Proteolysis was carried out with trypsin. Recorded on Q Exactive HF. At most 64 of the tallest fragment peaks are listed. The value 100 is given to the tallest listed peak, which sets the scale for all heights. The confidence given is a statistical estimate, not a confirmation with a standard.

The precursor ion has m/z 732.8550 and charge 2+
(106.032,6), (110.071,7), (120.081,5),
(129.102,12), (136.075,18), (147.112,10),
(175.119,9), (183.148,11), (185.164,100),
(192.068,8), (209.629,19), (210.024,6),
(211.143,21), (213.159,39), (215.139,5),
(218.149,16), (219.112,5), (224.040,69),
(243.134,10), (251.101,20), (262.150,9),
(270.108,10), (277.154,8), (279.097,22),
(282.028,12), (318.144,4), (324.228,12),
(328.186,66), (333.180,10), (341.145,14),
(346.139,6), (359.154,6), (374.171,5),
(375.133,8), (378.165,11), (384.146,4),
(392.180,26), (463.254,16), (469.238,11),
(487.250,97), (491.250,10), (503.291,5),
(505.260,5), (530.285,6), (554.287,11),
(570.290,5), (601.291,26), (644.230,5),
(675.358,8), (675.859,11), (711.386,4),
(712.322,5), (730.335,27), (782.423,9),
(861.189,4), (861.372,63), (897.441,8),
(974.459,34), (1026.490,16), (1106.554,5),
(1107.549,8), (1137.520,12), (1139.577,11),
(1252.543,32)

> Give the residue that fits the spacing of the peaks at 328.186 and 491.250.
With a residue mass of 163.063, tyrosine (Y) matches the gap of 163.064.

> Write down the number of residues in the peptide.
13 residues long.

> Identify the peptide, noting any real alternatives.
LVDYLMENPGDAK - very strong

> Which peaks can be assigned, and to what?
147.112  y1
218.149  y2
333.180  y3
487.250  y5
601.291  y6
730.335  y7
861.372  y8
974.459  y9
1137.520  y10
1252.543  y11
213.159  b2
328.186  b3
491.250  b4
129.102  y1-H2O
469.238  y5-H2O
712.322  y7-H2O
185.164  a2
463.254  a4
251.101  internal DY-CO
270.108  internal PGD
277.154  internal YL
279.097  internal DY
341.145  internal ENP
374.171  internal LME
375.133  internal MEN
378.165  internal VDY
392.180  internal DYL
136.075  Y immonium

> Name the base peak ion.
Assignment for m/z 185.164: a2, i.e. the first 2 residues (LV), charge 1+, minus CO.

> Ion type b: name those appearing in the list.
b2, b3 and b4.

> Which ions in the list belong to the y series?
y1, y2, y3, y5, y6, y7, y8, y9, y10 and y11.